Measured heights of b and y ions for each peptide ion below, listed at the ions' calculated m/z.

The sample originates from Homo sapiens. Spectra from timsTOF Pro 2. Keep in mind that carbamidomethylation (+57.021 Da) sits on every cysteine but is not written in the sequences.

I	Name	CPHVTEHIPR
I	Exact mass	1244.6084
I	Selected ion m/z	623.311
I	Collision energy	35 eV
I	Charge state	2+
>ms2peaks
• 272.172;100% y2
• 522.315;27% y4
• 752.405;27% y6
• 851.473;7% y7
• 861.367;9% b7
• 974.451;31% b8
• 988.532;17% y8
END

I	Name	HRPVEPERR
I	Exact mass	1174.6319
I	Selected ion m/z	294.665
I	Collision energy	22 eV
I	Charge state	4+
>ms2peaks
• 245.648;22% b4^2+
• 279.161;100% y4^2+
• 310.169;16% b5^2+
• 441.743;52% y7^2+
• 490.288;9% b4
• 557.315;18% y4
• 619.331;8% b5
• 686.358;67% y5
END

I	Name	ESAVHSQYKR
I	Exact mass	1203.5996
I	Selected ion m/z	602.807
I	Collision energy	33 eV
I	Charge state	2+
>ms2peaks
• 288.119;75% b3
• 466.277;65% y3
• 524.246;100% b5
• 594.336;25% y4
• 681.368;43% y5
• 818.427;11% y6
• 988.532;12% y8
END

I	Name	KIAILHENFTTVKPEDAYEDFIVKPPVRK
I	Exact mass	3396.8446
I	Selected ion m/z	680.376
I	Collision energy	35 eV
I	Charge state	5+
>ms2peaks
• 402.282;38% y3
• 426.307;38% b4
• 499.335;19% y4
• 596.388;97% y5
• 724.483;98% y6
• 745.922;32% y12^2+
• 838.954;100% y14^2+
• 952.002;41% y16^2+
• 1158.081;62% b20^2+
END

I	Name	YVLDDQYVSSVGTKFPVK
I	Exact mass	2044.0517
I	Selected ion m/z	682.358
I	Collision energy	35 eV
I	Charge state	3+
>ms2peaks
• 263.139;60% b2
• 343.234;49% y3
• 388.737;39% y7^2+
• 481.787;32% y9^2+
• 490.302;46% y4
• 525.303;39% y10^2+
• 574.837;21% y11^2+
• 606.277;10% b5
• 618.397;9% y5
• 656.369;49% y12^2+
• 719.445;31% y6
• 720.398;28% y13^2+
• 734.336;21% b6
• 776.466;11% y7
• 835.425;28% y15^2+
• 875.535;18% y8
• 891.967;54% y16^2+
• 897.399;11% b7
• 941.501;20% y17^2+
• 962.567;70% y9
• 1049.599;59% y10
• 1148.667;100% y11
• 1311.731;42% y12
• 1555.764;26% b14
END

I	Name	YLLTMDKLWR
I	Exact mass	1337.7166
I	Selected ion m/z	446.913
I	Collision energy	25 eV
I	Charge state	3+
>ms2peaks
• 277.155;24% b2
• 361.198;29% y2
• 424.726;73% y6^2+
• 474.282;27% y3
• 475.250;100% y7^2+
• 531.792;34% y8^2+
• 588.334;97% y9^2+
• 602.377;65% y4
• 717.404;27% y5
• 848.445;24% y6
• 949.492;14% y7
END

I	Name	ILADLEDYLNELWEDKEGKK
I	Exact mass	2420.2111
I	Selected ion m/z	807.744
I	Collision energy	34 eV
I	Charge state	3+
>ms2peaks
• 227.175;21% b2
• 298.213;21% b3
• 332.229;29% y3
• 413.239;72% b4
• 461.272;16% y4
• 510.261;40% y8^2+
• 526.324;42% b5
• 589.367;54% y5
• 631.325;31% y10^2+
• 655.366;6% b6
• 704.394;9% y6
• 744.888;18% y12^2+
• 826.420;63% y13^2+
• 833.436;16% y7
• 883.933;44% y14^2+
• 933.456;8% b8
• 948.455;48% y15^2+
• 1004.997;47% y16^2+
• 1019.516;23% y8
• 1045.502;40% b17^2+
• 1062.510;54% y17^2+
• 1098.029;100% y18^2+
• 1132.600;15% y9
• 1154.571;35% y19^2+
• 1160.583;38% b10
• 1289.626;6% b11
• 1375.685;7% y11
• 1488.769;37% y12
• 1651.833;27% y13
END

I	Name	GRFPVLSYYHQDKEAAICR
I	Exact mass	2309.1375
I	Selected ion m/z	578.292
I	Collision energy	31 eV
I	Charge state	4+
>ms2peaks
• 335.150;10% y2
• 360.179;74% y6^2+
• 361.198;100% b3
• 448.234;11% y3
• 458.251;22% b4
• 519.271;26% y4
• 557.319;58% b5
• 590.308;44% y5
• 614.299;20% y10^2+
• 670.404;19% b6
• 719.350;23% y6
• 777.362;10% y12^2+
• 847.445;9% y7
• 877.420;42% y14^2+
• 962.472;49% y8
• 1090.531;9% y9
END

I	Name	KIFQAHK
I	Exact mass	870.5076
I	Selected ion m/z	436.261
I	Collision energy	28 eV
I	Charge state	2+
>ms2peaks
• 284.172;37% y2
• 355.209;56% y3
• 389.255;23% b3
• 483.267;26% y4
• 517.313;22% b4
• 588.350;10% b5
• 630.336;100% y5
• 725.409;22% b6
• 743.420;30% y6
END

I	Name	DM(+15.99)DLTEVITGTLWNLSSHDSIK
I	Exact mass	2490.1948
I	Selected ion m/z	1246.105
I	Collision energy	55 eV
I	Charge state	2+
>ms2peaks
• 378.097;80% b3
• 599.315;100% y5
• 721.271;65% b6
• 773.379;62% y7
• 1299.669;85% y11
• 1457.738;25% y13
END

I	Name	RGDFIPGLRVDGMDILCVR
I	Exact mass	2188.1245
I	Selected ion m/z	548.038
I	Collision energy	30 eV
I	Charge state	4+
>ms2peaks
• 329.157;37% b3
• 434.218;47% y3
• 476.225;46% b4
• 547.302;56% y4
• 556.322;31% b10^2+
• 589.309;14% b5
• 613.836;64% b11^2+
• 642.346;32% b12^2+
• 660.386;18% y5
• 707.867;44% b13^2+
• 743.383;28% b7
• 765.380;100% b14^2+
• 775.413;16% y6
• 800.919;42% y14^2+
• 857.461;7% y15^2+
• 963.475;7% y8
• 1078.502;18% y9
END

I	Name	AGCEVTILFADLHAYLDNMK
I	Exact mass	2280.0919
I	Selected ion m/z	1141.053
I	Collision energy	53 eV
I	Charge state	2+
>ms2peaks
• 278.153;45% y2
• 289.096;35% b3
• 392.196;37% y3
• 418.139;100% b4
• 507.223;19% y4
• 517.208;52% b5
• 618.255;58% b6
• 620.307;86% y5
• 731.339;54% b7
• 783.371;58% y6
• 844.423;27% b8
• 854.408;19% y7
• 991.467;36% y8
• 991.492;9% b9
• 1062.529;27% b10
• 1104.551;43% y9
• 1177.556;9% b11
• 1219.578;43% y10
• 1290.615;56% y11
• 1290.640;9% b12
• 1437.683;62% y12
• 1498.736;22% b14
• 1550.767;47% y13
• 1663.851;8% y14
END

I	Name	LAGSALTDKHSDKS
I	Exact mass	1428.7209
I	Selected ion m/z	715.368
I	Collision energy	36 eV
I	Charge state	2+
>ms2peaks
• 242.150;42% b3
• 329.182;66% b4
• 349.172;21% y3
• 400.219;45% b5
• 436.204;16% y4
• 573.263;89% y5
• 701.358;50% y6
• 1030.516;18% y9
• 1101.553;40% y10
• 1188.585;100% y11
• 1196.591;47% b12
END